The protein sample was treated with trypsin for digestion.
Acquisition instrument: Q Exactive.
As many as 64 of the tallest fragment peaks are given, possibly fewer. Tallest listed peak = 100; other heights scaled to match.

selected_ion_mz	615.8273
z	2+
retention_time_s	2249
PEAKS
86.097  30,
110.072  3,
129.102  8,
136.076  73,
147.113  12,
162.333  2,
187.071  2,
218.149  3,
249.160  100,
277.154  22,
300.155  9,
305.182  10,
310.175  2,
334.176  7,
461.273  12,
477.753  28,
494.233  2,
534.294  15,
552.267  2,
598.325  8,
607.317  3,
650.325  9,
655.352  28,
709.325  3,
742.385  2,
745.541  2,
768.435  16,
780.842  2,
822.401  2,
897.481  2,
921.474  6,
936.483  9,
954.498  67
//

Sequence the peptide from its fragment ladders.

The precursor at m/z 615.8273 with charge 2+ has a neutral mass of 1229.640 Da.

y-ion ladder, read starting at the C-terminus, from H2O plus a proton (19.018):
y1 147.113: +128.095 = K
y2 218.149: +71.036 = A
y3 305.182: +87.033 = S
y(n) 461.273: +156.091 = a gap (could be R, or G + V, in either order)
y(n) 598.325: +137.052 = H
y(n) 655.352: +57.027 = G
y(n) 768.435: +113.083 = L/I
y(n) 897.481: +129.046 = E
y(n) 954.498: +57.017 = G
Subtract the last y ion from the whole peptide (MH+): 276.15 = a gap (could be L/I + Y, in either order)

Reading the b ions from the N-terminus, with a proton (1.007) as the start:
b2 277.154: +276.147 = a gap (could be L/I + Y, in either order)
b3 334.176: +57.022 = G

The steps fix <gap 276.147>GELGH<gap 156.091>SAK, where a mass stands for residues that they leave open. Any L could be I.

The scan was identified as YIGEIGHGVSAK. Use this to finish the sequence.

YI weighs 276.147, for the gap of 276.147.
GV weighs 156.090, for the gap of 156.091.
Peptide mass: 1229.640 Da (calculated).

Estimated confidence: high, 99%
Fragment matches: a2 = 249.160, Imm-Y = 136.076, y10 = 954.498, Imm-L/I = 86.097, y10++ = 477.753, y7 = 655.352, b2 = 277.154, y8 = 768.435, y11++ = 534.294, y5 = 461.273, y1 = 147.113, y3 = 305.182, y10-H2O = 936.483, internal IGE = 300.155, y6 = 598.325, y1-H2O = 129.102, b3 = 334.176, precursor-NH3++ = 607.317, Imm-H = 110.072, y2 = 218.149, internal GE = 187.071, y9 = 897.481